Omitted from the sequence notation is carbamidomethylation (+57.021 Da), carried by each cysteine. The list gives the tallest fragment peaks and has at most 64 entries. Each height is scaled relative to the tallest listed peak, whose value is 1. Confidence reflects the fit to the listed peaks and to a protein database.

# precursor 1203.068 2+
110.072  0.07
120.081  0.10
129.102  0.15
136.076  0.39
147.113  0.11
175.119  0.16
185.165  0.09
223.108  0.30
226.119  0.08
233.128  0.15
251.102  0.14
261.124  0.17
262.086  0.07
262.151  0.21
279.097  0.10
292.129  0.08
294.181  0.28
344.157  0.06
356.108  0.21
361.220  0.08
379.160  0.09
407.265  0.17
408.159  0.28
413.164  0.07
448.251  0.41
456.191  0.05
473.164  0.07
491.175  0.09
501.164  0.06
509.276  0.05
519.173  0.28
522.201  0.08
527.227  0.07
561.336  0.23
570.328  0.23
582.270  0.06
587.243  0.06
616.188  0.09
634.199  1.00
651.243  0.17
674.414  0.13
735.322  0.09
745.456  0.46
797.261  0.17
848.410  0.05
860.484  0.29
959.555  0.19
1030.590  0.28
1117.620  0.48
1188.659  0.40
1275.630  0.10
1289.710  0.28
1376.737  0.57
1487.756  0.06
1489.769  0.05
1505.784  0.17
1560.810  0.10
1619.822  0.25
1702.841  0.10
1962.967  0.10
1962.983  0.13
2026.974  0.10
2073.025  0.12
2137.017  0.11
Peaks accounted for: 175.12 = y1, 262.15 = y2, 361.22 = y3, 448.25 = y4, 561.34 = y5, 674.41 = y6, 745.46 = y7, 860.48 = y8, 959.56 = y9, 1030.59 = y10, 1117.62 = y11, 1188.66 = y12, 1289.71 = y13, 1376.74 = y14, 1505.78 = y15, 1619.82 = y16, 2026.97 = y19, 251.10 = b2, 379.16 = b3, 1487.76 = y15-H2O, 1962.98 = y19-CH4SO, 2137.02 = y20-H2O, 223.11 = a2, 226.12 = int QP, 233.13 = int PY-CO, 261.12 = int PY, 262.09 = int M(ox)N, 292.13 = int YQ, 408.16 = int PYM(ox), 522.20 = int PYM(ox)N, 651.24 = int PYM(ox)NE, 136.08 = Y immonium
Hits:
* SYQPYM(ox)NESTASAVDALLSVSR, 99%
Modifications: oxidation on M6
Molecular formula: C102H161N27O38S
Bond coverage: 18 of 21
Precursor neutral mass: 2404.121 Da
Residues whose order the peaks leave open: S1-Y2, P4-M6

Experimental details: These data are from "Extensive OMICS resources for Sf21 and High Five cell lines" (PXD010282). Species listed for the study: Spodoptera frugiperda and Trichoplusia ni. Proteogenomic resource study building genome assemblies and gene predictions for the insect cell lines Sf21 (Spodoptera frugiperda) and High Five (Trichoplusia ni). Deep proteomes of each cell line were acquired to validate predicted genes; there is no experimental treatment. Sample conditions: strain: Sf21; material: cells; extract: tryptic peptides, high pH reversed-phase prefractionated; method: MaxQuant Andromeda peak list, HCD FTMS. enzyme=trypsin. Fragment peaks have been charge-reduced to 1+ wherever their charge could be determined.